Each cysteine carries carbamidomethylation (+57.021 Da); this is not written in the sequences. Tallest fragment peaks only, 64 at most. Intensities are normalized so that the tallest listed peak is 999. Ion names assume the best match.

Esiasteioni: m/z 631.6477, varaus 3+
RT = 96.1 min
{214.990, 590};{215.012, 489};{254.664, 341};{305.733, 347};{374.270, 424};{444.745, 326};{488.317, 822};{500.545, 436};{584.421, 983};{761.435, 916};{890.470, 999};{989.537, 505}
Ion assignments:
890.470  y6
761.435  y5
488.317  y3
989.537  y7
Assignment: SEETNTEIVECILK(+72.02)R
P(correct): 0.40
Lower-ranked matches: something else (0.60)
Precursor neutral mass: 1891.921 Da

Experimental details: Source organism: Homo sapiens. Experimental condition: strain: HepG2; material: cells; health: hepatoblastoma; genotype: wild type; extract: lysine lactylation peptide enrichment (pan anti-Kla). Digestion was done with trypsin. Instrument: Q Exactive HF, HCD.